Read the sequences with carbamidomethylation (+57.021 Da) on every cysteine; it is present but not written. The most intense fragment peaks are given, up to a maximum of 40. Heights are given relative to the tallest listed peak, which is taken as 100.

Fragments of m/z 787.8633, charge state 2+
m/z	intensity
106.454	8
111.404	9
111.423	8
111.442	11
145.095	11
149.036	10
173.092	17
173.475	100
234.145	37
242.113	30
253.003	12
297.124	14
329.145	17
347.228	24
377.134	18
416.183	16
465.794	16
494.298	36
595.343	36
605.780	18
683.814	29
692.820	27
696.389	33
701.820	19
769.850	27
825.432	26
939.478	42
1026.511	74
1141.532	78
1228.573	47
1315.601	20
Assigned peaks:
- 234.145: y2 +SK
- 347.228: y3 +L
- 494.298: y4 +F
- 595.343: y5 +T
- 696.389: y6 +T
- 825.432: y7 +E
- 939.478: y8 +N
- 1026.511: y9 +S
- 1141.532: y10 +D
- 1228.573: y11 +S
- 1315.601: y12 +S
- 701.820: y13^2 +S
- 173.092: b2 +AT
- 605.780: y11-H2O^2
- 692.820: y13-H2O^2
- 242.113: b3-H2O
- 329.145: b4-H2O
- 145.095: a2
ID: ATSSSDSNETTFLSK (very high, 99%)
Calculated mass: 1573.7108 Da
Precursor mass error: +0.8 ppm
Source protein: GTPase activating protein (SJAG_03268, B6K3S7)
Measured neutral mass: 1573.712 Da
Cleavage: one end was not made by the enzyme

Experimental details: Biological source: Schizosaccharomyces japonicus. The proteins had been digested by trypsin. Fragmentation by HCD; spectra measured on Orbitrap Fusion.